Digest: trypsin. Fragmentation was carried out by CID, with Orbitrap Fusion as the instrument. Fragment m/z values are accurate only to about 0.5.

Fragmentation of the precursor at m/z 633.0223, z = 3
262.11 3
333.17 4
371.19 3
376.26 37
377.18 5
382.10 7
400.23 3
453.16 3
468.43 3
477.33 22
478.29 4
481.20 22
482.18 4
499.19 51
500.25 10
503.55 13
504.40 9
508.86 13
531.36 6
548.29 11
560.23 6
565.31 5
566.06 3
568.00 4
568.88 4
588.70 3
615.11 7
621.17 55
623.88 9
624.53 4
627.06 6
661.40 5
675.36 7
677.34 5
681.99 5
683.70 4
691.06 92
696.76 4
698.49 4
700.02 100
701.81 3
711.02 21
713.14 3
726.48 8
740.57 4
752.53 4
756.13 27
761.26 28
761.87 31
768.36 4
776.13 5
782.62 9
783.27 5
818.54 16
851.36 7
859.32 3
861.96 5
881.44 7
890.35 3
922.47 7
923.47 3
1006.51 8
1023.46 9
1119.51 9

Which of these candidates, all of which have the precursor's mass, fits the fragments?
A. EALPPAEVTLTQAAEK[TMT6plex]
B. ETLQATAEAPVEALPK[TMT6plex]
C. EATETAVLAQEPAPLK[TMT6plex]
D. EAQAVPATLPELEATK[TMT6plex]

Candidate D.

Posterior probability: 0.99
Fragment assignments: y1 (376.26); y1 M+1 (377.18); b4-H2O (382.10); b4 (400.23); y2 (477.33); y2 M+1 (478.29); b5 (499.19); b5 M+1 (500.25); y7++ (508.86); y3 (548.29); y8++ (565.31); b13++ (675.36); y4 (677.34); y11-H2O++ (691.06); y11++ (700.02); b14++ (711.02); b15++ (761.87); b8 (768.36); b9 (881.44)